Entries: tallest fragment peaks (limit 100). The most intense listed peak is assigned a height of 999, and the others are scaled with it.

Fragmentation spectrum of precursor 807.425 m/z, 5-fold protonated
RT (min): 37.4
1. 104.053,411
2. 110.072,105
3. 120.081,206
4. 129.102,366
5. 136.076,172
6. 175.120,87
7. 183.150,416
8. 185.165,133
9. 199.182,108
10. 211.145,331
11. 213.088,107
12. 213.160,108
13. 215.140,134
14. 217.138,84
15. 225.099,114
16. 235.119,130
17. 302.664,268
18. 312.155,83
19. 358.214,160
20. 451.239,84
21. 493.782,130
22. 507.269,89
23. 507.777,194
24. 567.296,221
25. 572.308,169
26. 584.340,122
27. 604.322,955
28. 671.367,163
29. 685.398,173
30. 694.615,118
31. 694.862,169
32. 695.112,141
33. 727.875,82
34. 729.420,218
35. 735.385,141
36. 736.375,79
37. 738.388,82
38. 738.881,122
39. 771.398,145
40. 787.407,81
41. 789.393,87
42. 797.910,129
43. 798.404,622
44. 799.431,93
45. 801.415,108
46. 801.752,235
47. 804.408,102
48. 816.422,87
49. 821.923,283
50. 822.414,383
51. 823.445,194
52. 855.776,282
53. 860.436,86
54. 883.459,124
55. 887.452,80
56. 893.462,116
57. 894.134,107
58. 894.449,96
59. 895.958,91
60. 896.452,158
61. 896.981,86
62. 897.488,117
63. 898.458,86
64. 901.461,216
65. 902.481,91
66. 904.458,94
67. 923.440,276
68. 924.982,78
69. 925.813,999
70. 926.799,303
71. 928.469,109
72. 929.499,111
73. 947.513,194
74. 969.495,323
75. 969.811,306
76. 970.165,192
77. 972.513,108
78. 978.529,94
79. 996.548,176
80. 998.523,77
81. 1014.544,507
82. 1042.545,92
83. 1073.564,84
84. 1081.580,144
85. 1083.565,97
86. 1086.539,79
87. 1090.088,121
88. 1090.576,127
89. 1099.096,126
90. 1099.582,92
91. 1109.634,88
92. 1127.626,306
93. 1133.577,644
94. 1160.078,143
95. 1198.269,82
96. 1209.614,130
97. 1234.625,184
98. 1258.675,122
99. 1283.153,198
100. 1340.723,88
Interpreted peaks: y1 (175.120); y4 (507.269); y5 (604.322); y5^2 (302.664); y8 (923.440); y10 (1133.577); y10^2 (567.296); y11 (1234.625); y15^2 (860.436); y19^3 (735.385); y20^2 (1160.078); y21^2 (1209.614); y22^2 (1283.153); y22^3 (855.776); y23^3 (893.462); y24^3 (925.813); y25^3 (969.495); b8 (901.461); b8^2 (451.239); b9 (1014.544); b9^2 (507.777); b10 (1127.626); b11 (1258.675); y17-17^2 (972.513); b2-18 (213.088); b3-18 (312.155); b8-18 (883.459); b9-18 (996.548); b10-18 (1109.634); b14-18^2 (799.431); internal PI-28 (183.150); internal VL-28 (185.165); internal PI (211.145); internal VL (213.160); internal LT (215.140); internal PIF (358.214); internal PIFVD (572.308); imm(M) (104.053); imm(F) (120.081)
Hits:
1. ETVLTKNDLIMPIFVDENLKNNEKTPITSMPGQFR - 90%
PTMs: none; Chemical formula: C178H290N46O56S2; Matched intensity: 52%; Cleavages seen: 16 of 34; Organism: Methanococcus maripaludis; Observed mass: 4032.089 Da; Stretches of unproven order: E1-D8, E17-K20, N21-K24, P26-I27, T28-M30, G32-F34

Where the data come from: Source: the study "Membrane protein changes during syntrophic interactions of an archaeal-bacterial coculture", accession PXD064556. Species in the dataset: Nitratidesulfovibrio vulgaris str. Hildenborough and Methanococcus maripaludis S2. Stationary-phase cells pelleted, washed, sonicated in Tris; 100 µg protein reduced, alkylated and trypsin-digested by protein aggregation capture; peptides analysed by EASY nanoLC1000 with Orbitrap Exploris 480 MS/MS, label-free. Conditions of this sample: treatment: monoculture; material: whole cells; medium: CCMA medium, anaerobic, 37 °C; time: stationary phase. Digestion of the proteins employed trypsin. Spectra from Orbitrap Exploris 480, fragmentation method HCD.